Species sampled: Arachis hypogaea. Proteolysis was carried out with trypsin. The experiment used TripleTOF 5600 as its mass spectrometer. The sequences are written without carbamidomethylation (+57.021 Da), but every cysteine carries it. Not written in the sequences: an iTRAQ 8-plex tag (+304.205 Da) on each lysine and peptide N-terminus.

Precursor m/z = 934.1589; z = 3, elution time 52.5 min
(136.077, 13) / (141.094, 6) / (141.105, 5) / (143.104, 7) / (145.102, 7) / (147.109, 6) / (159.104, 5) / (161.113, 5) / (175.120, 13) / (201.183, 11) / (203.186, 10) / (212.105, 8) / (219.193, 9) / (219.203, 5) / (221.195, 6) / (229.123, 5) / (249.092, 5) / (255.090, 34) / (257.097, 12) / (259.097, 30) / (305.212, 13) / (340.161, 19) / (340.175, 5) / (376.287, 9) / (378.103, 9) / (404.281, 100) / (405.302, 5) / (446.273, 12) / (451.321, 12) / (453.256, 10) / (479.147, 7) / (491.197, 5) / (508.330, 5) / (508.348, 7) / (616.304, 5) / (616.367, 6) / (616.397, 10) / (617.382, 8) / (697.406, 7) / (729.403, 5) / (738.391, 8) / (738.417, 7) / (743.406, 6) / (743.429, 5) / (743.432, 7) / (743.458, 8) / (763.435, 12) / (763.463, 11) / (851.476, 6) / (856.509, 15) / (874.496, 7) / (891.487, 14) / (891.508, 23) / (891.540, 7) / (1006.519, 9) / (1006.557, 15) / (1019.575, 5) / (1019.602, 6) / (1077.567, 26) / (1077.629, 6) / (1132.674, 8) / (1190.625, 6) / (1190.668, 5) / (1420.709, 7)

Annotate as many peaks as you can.
ion	m/z
y1 +R	175.12
y4 +GTL	446.27
y6 +GI	616.37
y7 +F	763.44
y8 +Q	891.51
y9 +D	1006.52
y10 +A	1077.57
y11 +L	1190.67
y13 +DD	1420.71
b1 +V	404.28
b4 +PNQ	743.43
b5 +L	856.51
b6 +Y	1019.58
b7 +L	1132.67
a1	376.29
int PNQ	340.16
int TM[Oxidation]DD	479.15
Imm-Y	136.08
cleaved tag	305.21

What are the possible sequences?
VPNQLYLTM[Oxidation]DDLADQFGIGTLR - near certain

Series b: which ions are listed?
b1, b4, b5, b6 and b7.

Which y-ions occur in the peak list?
y1, y4, y6, y7, y8, y9, y10, y11 and y13.

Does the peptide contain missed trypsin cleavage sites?
There are none.